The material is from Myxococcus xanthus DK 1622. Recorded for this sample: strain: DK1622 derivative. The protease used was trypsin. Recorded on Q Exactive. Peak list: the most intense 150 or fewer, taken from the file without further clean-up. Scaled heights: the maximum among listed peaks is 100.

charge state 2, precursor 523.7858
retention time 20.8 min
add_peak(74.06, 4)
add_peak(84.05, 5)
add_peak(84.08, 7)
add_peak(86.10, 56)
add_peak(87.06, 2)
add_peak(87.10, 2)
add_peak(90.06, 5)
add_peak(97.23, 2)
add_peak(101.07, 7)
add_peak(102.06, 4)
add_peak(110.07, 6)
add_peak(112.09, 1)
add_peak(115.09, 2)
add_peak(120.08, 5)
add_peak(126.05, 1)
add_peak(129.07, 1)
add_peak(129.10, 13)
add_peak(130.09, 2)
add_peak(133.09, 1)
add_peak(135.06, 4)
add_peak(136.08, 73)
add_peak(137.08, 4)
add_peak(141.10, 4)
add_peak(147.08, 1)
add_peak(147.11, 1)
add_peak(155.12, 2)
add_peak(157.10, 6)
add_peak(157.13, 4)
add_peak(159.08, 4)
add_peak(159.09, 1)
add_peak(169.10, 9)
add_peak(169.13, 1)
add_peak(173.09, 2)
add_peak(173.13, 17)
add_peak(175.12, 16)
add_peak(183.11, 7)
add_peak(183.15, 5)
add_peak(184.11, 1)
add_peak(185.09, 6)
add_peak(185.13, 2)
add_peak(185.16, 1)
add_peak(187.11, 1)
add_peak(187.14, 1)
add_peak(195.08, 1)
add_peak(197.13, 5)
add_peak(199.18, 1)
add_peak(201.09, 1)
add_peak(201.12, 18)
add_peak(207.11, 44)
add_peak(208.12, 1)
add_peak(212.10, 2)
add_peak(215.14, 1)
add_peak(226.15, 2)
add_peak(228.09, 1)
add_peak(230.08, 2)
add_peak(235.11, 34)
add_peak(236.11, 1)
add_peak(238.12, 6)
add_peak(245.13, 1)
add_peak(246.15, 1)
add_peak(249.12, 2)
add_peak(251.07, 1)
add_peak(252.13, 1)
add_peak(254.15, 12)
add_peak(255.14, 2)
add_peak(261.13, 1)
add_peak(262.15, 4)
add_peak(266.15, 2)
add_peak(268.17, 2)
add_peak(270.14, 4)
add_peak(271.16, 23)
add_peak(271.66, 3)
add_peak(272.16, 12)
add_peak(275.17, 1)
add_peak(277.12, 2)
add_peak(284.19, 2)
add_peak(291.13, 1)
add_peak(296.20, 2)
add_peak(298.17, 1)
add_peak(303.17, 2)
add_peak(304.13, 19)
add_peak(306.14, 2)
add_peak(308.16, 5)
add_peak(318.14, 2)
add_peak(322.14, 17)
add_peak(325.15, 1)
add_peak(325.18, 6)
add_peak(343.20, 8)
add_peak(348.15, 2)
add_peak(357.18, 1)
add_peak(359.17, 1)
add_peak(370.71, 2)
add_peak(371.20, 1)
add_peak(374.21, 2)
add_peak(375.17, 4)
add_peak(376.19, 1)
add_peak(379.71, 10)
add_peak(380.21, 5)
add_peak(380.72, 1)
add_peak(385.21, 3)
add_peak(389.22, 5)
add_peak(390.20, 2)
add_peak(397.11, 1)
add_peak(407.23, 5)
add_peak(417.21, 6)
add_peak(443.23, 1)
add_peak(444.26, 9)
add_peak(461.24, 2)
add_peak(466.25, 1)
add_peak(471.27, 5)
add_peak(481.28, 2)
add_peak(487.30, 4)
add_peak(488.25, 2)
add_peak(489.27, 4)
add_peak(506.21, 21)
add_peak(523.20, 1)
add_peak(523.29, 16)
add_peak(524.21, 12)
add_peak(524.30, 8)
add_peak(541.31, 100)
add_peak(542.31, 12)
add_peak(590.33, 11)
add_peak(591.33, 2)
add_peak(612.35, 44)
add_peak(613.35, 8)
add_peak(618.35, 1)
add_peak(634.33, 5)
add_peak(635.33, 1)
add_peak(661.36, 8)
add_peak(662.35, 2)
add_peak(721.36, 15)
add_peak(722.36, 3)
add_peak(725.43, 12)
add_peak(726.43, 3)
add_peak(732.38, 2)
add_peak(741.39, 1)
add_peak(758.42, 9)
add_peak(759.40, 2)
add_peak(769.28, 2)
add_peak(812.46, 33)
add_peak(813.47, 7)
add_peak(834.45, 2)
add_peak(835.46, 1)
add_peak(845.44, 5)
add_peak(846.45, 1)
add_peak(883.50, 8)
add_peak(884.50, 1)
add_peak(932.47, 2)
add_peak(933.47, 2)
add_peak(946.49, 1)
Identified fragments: 175.12 is y1 +R | 444.26 is y4 +PAT | 541.31 is y5 +P | 271.16 is y5^2 | 612.35 is y6 +A | 725.43 is y7 +L | 812.46 is y8 +S | 883.50 is y9 +A | 235.11 is b2 +YA | 322.14 is b3 +S | 262.15 is y5-18^2 | 304.13 is b3-18 | 417.21 is b4-18 | 488.25 is b5-18 | 207.11 is a2 | 141.10 is AP-28 internal | 157.13 is LA-28 internal | 159.08 is AS internal | 169.10 is AP internal | 173.09 is AT internal | 173.13 is SL-28 internal | 183.11 is SL-18 internal | 185.13 is LA internal | 201.12 is SL internal | 254.15 is ASL-18 internal | 266.15 is APP internal | 270.14 is PAT internal | 272.16 is ASL internal | 343.20 is ASLA internal | 74.06 is Imm-T | 86.10 is Imm-L/I | 112.09 is Imm-R-17 | 136.08 is Imm-Y | 87.10 is Imm-L/I iso1 | 137.08 is Imm-Y iso1 | 208.12 is a2 iso1 | 236.11 is b2 iso1 | 271.66 is y5^2 iso1 | 542.31 is y5 iso1 | 613.35 is y6 iso1 | 726.43 is y7 iso1 | 813.47 is y8 iso1 | 884.50 is y9 iso1
Candidates: {"YASLAPPATR": "99%"}
Modifications: none
Calculated monoisotopic mass: 1045.5556 Da
Precursor mass error: +1.3 ppm
Share of listed intensity explained: 64%
Backbone bonds with an ion: 7 of 9
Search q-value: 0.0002
Precursor neutral mass: 1045.557 Da
Order not shown by the fragments: P7-T9